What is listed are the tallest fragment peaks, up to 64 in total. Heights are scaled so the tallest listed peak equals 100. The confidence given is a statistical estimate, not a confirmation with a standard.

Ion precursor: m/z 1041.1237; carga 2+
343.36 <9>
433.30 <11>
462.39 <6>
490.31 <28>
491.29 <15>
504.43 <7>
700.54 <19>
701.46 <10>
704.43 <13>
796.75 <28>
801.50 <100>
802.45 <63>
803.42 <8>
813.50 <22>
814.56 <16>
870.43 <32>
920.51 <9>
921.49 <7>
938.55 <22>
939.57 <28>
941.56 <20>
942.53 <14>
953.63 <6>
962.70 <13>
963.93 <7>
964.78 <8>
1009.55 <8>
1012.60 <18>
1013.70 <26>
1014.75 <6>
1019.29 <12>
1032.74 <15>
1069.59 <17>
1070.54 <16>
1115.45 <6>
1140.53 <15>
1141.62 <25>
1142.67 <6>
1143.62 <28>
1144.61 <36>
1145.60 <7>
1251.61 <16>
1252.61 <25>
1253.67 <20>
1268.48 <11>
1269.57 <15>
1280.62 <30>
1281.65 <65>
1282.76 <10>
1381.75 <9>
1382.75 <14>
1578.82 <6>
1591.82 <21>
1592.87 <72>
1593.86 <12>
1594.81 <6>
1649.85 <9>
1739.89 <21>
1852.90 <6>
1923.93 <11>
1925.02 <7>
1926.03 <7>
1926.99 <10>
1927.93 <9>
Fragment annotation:
* 433.30 = y2 +GK[+229.1629]
* 504.43 = y3 +A
* 704.43 = y5 +SL
* 801.50 = y6 +P
* 938.55 = y7 +H
* 1069.59 = y8 +M
* 1140.53 = y9 +A
* 1381.75 = y11 +IQ
* 1591.82 = y13 +PL
* 796.75 = y13++
* 870.43 = y14++ +F
* 343.36 = b1 +[+229.1629]-L
* 490.31 = b2 +F
* 700.54 = b4 +PL
* 813.50 = b5 +I
* 941.56 = b6 +Q
* 1012.60 = b7 +A
* 1143.62 = b8 +M
* 1280.62 = b9 +H
* 920.51 = y7-H2O
* 1251.61 = y10-NH3
* 462.39 = a2
* 701.46 = b4 isotope
* 802.45 = y6 isotope
* 942.53 = b6 isotope
Candidates, best first:
- [+229.1629]-LFPLIQAMHPSLAGK[+229.1629] (0.99)
PTMs: a TMT 6/10/11-plex tag on the N-terminus and a TMT 6/10/11-plex tag on K15; Molecular formula: C92[13C]8H163N21[15N]2O22S; Monoisotopic mass: 2080.2273 Da; Precursor mass error: +2.7 ppm; Matched intensity: 48%; Backbone bonds with an ion: 11 of 14; Organism: Mus musculus; Precursor neutral mass: 2080.233 Da

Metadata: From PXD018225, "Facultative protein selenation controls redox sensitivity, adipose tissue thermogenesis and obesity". The specimen is from Mus musculus. Protein cleavage by trypsin. These are CID spectra acquired on LTQ Orbitrap Velos. Fragment tolerance: 0.5 m/z.